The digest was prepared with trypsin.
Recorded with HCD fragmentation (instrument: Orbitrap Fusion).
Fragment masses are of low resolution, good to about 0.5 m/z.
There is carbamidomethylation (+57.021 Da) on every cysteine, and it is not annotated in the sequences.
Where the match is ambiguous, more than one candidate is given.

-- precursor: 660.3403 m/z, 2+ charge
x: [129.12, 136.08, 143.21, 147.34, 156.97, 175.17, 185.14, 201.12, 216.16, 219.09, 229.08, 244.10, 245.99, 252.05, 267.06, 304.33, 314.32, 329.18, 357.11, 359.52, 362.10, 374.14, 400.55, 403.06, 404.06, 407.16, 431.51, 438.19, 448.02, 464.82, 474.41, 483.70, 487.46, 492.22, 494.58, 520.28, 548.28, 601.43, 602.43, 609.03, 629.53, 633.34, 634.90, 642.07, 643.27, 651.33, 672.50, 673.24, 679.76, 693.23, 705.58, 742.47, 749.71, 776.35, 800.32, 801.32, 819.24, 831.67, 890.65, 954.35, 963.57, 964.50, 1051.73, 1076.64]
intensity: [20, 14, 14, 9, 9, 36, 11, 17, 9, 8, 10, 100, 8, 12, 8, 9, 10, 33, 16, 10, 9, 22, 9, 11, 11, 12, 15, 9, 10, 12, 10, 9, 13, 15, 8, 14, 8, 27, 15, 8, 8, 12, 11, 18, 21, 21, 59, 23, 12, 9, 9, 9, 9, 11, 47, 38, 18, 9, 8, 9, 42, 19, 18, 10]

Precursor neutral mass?
Mass (neutral) 1318.666 Da, computed as (m/z − 1.00728) × 2.

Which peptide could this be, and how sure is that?
AGDIYQANIAQR
Assignment confidence: 0.99

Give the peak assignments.
129.12 → b2+
136.08 → immonium Y
175.17 → y1+
216.16 → a3+
244.10 → b3+
329.18 → a4+
374.14 → y3+
487.46 → y4+
492.22 → a5+
520.28 → b5+
601.43 → y5+
651.33 → parent-H2O++
672.50 → y6+
800.32 → y7+
963.57 → y8+
964.50 → y8+ 13C
1076.64 → y9+

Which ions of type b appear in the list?
b2, b3 and b5.